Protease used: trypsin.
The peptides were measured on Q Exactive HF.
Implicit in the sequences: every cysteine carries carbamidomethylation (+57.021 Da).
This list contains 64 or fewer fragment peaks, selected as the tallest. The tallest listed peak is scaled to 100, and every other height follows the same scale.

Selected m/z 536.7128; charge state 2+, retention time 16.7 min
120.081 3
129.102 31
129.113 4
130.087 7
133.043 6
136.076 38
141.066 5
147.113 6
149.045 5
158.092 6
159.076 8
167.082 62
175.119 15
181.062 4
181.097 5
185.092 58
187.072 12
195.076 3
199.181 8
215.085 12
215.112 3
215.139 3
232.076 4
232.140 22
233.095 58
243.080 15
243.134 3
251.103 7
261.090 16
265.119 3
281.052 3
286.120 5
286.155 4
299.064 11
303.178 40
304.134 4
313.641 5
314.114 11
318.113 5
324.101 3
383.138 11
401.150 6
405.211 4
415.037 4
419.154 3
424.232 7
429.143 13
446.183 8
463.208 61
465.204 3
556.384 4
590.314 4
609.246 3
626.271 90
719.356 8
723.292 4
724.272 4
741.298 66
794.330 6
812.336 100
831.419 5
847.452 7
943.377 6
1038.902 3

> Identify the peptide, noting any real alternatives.
EMADYCAGR (almost certain)

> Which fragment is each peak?
ion	m/z
R immonium	129.113
C(cam) immonium	133.043
Y immonium	136.076
y1-NH3	158.092
internal AD-CO	159.076
y1	175.119
internal AD	187.072
y2-NH3	215.112
internal CA	232.076
y2	232.140
a2	233.095
b2-H2O	243.080
b2	261.090
y3	303.178
a3	304.134
y5++	313.641
b3-H2O	314.114
internal MAD	318.113
internal YC	324.101
b4-H2O	429.143
y4-NH3	446.183
y4	463.208
y5-NH3	609.246
y5	626.271
y6-H2O	723.292
y6-NH3	724.272
y6	741.298
y7-H2O	794.330
y7	812.336
y8	943.377

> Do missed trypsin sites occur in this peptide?
None present.